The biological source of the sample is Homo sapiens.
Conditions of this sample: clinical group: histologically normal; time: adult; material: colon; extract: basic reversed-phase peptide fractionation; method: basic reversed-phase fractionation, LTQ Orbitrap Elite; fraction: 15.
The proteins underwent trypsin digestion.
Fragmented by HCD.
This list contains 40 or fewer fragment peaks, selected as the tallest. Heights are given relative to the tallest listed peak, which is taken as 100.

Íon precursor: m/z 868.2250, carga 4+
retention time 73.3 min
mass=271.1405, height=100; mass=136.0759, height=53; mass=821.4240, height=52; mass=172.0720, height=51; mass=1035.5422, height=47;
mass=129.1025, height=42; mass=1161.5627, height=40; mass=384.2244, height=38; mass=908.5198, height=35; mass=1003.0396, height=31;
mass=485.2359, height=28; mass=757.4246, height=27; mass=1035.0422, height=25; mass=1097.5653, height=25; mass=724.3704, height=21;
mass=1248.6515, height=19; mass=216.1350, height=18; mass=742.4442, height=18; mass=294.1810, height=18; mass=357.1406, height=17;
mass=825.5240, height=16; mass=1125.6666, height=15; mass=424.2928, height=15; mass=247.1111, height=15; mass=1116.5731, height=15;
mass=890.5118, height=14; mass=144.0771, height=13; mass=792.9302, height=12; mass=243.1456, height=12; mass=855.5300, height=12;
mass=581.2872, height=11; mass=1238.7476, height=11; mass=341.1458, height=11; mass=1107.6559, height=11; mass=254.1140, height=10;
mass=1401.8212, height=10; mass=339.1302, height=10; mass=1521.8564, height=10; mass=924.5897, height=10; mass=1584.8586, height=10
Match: NGVILSKLVNSLYPDGSKPVKVPENPPSM(+15.99)VFK
Estimated confidence: 90%
Mods: oxidation on M29; Chemical formula: C158H257N39O46S; Calculated monoisotopic mass: 3468.8691 Da; Intensity explained: 88%; From protein: Transgelin (TAGLN, Q01995)
Marked peaks: 129.10 (y1-H2O); 136.08 (imm(Y)); 144.08 (a2); 172.07 (b2); 216.14 (int. SK); 243.15 (a3); 247.11 (int. M(+15.99)V); 254.11 (b3-NH3); 271.14 (b3); 294.18 (y2); 341.15 (int. PEN); 357.14 (int. PDGS); 384.22 (b4); 424.29 (int. PVKV); 485.24 (int. PDGSK); 581.29 (y10^2); 724.37 (y6); 757.42 (y7-CH4SO); 792.93 (y14^2); 821.42 (y7); 825.52 (b8); 924.59 (b9); 1003.04 (y19-CH4SO^2); 1035.04 (y19^2); 1035.54 (y19^2+i); 1097.57 (y10-CH4SO); 1107.66 (b11-H2O); 1116.57 (y20^2); 1125.67 (b11); 1161.56 (y10); 1238.75 (b12); 1401.82 (b13); 1584.86 (y14)